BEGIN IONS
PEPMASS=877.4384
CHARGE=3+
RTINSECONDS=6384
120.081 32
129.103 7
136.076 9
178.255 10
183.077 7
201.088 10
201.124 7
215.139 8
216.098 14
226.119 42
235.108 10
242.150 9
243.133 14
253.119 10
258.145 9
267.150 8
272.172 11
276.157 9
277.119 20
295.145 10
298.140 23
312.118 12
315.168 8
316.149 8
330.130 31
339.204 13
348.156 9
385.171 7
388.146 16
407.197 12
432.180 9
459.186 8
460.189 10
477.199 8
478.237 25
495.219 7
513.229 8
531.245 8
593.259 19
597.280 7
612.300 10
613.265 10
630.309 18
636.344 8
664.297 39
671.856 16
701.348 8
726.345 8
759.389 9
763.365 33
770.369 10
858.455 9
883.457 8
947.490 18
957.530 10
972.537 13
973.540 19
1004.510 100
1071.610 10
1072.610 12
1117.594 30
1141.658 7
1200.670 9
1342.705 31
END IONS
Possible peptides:
#1 DSISQVASISANDPQIGALVADAMEK, confident
Modifications: none | Formula: C110H184N30O42S | Calculated monoisotopic mass: 2629.2905 Da | Precursor mass error: +1.1 ppm
Explained peaks:
y2 276.157
y3 407.197
y4 478.237
y5 593.259
y6 664.297
y7 763.365
y9 947.490
y10 1004.510
y11 1117.594
y13 1342.705
y13²⁺ 671.856
b3 316.149
b5 531.245
b6 630.309
b7 701.348
y1-H2O 129.103
y2-H2O 258.145
b3-H2O 298.140
b4-H2O 385.171
b5-H2O 513.229
b6-H2O 612.300
b8-H2O 770.369
b9-H2O 883.457
int(SI) 201.124
int(SQ) 216.098
int(PQ) 226.119
int(QI) 242.150
int(SQV) 315.168
int(PQI) 339.204
int(SAND) 388.146

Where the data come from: The sample was obtained from Moorella thermoacetica ATCC 39073. Peptides were generated by digestion with trypsin. Instrument: Orbitrap Fusion Lumos (fragmentation by HCD).